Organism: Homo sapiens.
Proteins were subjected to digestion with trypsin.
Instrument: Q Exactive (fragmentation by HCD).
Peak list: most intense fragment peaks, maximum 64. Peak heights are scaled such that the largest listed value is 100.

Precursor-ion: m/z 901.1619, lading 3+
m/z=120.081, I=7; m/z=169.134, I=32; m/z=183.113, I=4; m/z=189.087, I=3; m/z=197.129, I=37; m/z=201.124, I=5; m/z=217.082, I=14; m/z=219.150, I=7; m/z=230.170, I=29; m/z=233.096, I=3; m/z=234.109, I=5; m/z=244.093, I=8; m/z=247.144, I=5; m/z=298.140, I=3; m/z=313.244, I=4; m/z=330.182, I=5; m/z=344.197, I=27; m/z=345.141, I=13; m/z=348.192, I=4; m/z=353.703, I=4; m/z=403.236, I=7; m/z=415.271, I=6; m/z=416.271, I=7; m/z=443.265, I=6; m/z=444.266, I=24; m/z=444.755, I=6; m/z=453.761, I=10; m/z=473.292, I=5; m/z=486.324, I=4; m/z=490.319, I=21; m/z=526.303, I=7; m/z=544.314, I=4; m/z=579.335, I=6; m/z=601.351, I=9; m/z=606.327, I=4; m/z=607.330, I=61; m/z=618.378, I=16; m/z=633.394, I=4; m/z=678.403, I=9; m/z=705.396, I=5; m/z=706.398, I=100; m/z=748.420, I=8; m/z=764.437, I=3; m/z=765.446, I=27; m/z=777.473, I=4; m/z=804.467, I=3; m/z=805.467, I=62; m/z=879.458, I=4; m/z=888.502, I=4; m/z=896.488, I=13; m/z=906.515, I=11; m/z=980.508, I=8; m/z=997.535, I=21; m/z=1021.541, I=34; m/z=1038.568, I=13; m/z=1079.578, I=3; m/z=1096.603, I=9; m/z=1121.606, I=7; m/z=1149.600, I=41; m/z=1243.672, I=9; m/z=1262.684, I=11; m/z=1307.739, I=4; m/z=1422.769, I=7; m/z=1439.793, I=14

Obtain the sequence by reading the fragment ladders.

Taking the precursor at m/z 901.1619 with its charge of 3+, we get a neutral mass of 2700.464 Da.

The y ions, taken from the C-terminus, build up from water plus a proton (19.018):
y2 490.319: +471.301 = a gap consistent with K(+229.16) + N
y3 618.378: +128.059 = Q
y4 765.446: +147.068 = F
y5 896.488: +131.042 = M
y6 997.535: +101.047 = T
y7 1096.603: +99.068 = V
y8 1243.672: +147.069 = F
y10 1439.793: +196.121 = a gap consistent with P + V
Difference between MH+ and the last y ion: 1261.68 = a gap, left open

The b-ion series, read from the N-terminus, with a start of 1.007 (one proton):
b2 444.266: +443.259 = a gap consistent with D + V, after taking off the terminal +229.16
b3 607.330: +163.064 = Y
b4 706.398: +99.068 = V
b5 805.467: +99.069 = V
b6 906.515: +101.048 = T
b7 1021.541: +115.026 = D
b8 1149.600: +128.059 = Q
b9 1262.684: +113.084 = L/I

These steps get as far as <443.259>YVVTDQL<196.121>FVTMFQ<471.301>, leaving the gaps open. L is written for L/I.

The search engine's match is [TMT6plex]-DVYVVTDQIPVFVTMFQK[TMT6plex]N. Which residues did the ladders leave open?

443.259 Da is [TMT6plex]-DV, whose residues add up to 443.258.
196.121 Da is PV, whose residues add up to 196.121.
471.301 Da is K[TMT6plex]N, whose residues add up to 471.301.
Its calculated mass is 2700.460 Da, and the precursor gives 2700.464.

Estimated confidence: 0.99
Fragment assignments: 120.081 is Imm-F; 169.134 is int(PV-CO); 183.113 is int(VT-H2O); 189.087 is int(TD-CO); 197.129 is int(PV); 201.124 is int(VT); 217.082 is int(TD); 219.150 is int(VF-CO); 230.170 is intact tag; 233.096 is int(TM); 244.093 is int(DQ); 247.144 is int(VF); 330.182 is int(FVT-H2O); 344.197 is int(PVF); 345.141 is int(TDQ); 348.192 is int(FVT); 416.271 is a2; 443.265 is int(PVFV); 444.266 is b2; 473.292 is y2-NH3; 486.324 is int(QK[TMT6plex]); 490.319 is y2; 544.314 is int(PVFVT); 579.335 is a3; 601.351 is y3-NH3; 607.330 is b3; 618.378 is y3; 633.394 is int(FQK[TMT6plex]); 678.403 is a4; 706.398 is b4; 748.420 is y4-NH3; 764.437 is int(MFQK[TMT6plex]); 765.446 is y4; 777.473 is a5; 805.467 is b5; 879.458 is y5-NH3; 888.502 is b6-H2O; 896.488 is y5; 906.515 is b6; 980.508 is y6-NH3; 997.535 is y6; 1021.541 is b7; 1079.578 is y7-NH3; 1096.603 is y7; 1121.606 is a8; 1149.600 is b8; 1243.672 is y8; 1262.684 is b9; 1422.769 is y10-NH3; 1439.793 is y10